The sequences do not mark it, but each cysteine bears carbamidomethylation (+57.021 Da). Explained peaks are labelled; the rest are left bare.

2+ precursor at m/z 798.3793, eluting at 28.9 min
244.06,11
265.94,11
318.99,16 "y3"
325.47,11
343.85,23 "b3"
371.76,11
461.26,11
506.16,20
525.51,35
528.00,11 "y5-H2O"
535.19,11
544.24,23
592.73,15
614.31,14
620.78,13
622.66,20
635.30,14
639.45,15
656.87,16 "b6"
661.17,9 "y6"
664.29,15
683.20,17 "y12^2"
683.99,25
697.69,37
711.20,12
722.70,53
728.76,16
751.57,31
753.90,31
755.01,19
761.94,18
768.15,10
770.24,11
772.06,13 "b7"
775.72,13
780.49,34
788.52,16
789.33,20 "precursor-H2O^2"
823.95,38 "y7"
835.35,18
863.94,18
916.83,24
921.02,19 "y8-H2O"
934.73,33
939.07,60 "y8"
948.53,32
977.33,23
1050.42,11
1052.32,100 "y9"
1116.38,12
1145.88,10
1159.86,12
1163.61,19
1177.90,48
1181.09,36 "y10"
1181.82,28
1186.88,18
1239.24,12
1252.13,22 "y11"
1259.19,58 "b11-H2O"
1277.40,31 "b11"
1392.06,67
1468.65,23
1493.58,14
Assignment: ETIAELDYDQVDKG
Probability: 0.99
Chemical formula: C68H106N16O28
Source protein: Transcription termination/antitermination protein NusG (nusG, A0A2T5IJC4)
Protein positions: 169-182

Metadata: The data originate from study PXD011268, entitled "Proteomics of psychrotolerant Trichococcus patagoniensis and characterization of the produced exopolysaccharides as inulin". The analysed material came from Trichococcus patagoniensis. Sample details: strain: DSM 18806T; material: cells; treatment: growth at 30 °C; extract: French press lysate, in-gel tryptic digest; fraction: gel slice d. The digestion used trypsin. Peptides were fragmented with CID and the spectra were recorded on LTQ Orbitrap. Fragments were measured at unit resolution, so match them within 0.5 m/z.